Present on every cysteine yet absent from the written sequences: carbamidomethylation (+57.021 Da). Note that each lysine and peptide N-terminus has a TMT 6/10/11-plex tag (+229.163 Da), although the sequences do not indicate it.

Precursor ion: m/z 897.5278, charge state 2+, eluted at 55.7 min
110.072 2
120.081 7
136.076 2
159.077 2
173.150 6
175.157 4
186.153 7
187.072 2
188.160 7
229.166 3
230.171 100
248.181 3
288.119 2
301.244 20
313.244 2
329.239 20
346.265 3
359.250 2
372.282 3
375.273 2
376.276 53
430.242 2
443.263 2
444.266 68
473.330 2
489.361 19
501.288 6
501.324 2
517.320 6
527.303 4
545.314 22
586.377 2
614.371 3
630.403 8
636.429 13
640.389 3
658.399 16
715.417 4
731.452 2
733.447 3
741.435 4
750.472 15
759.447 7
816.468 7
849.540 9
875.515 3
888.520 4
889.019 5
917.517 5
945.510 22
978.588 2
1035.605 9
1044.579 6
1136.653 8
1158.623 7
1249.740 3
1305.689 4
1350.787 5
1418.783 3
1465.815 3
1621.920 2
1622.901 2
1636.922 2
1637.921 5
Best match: VDTLTGEVNFLK
How sure: very high, 99%
Monoisotopic mass: 1793.0340 Da; Precursor mass error: +3.9 ppm; Backbone bonds with an ion: 11 of 11; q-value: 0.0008; Precursor neutral mass: 1793.041 Da; Order not fixed by the main ion series: none
What each peak is: 120.081 [immonium F] | 159.077 [internal TG] | 187.072 [internal GE] | 230.171 [cleaved tag] | 288.119 [internal TGE] | 301.244 [a1] | 329.239 [b1] | 359.250 [y1-NH3] | 376.276 [y1] | 444.266 [b2] | 489.361 [y2] | 517.320 [a3] | 527.303 [b3-H2O] | 545.314 [b3] | 630.403 [a4] | 636.429 [y3] | 640.389 [b4-H2O] | 658.399 [b4] | 731.452 [a5] | 733.447 [y4-NH3] | 741.435 [b5-H2O] | 750.472 [y4] | 759.447 [b5] | 816.468 [b6] | 849.540 [y5] | 888.520 [precursor-H2O^2] | 889.019 [precursor-NH3^2] | 917.517 [a7] | 945.510 [b7] | 978.588 [y6] | 1035.605 [y7] | 1044.579 [b8] | 1136.653 [y8] | 1158.623 [b9] | 1249.740 [y9] | 1305.689 [b10] | 1350.787 [y10] | 1418.783 [b11] | 1465.815 [y11]

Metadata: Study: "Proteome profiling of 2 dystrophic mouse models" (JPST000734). Organism of origin: Mus musculus. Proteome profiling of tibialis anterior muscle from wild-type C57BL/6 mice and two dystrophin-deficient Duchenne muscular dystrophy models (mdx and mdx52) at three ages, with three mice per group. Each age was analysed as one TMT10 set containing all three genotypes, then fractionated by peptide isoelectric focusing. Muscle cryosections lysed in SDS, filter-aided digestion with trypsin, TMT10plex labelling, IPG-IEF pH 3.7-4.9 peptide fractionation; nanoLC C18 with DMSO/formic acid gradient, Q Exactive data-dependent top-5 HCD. The sample: strain: C57BL/6 background; material: tibialis anterior muscle; health: mixed: healthy and Duchenne muscular dystrophy models; multiplexed genotypes: wild type, mdx, mdx52 (3 mice each); fraction: IEF fraction 36. Peptides were generated by digestion with trypsin. Instrument: Q Exactive, HCD.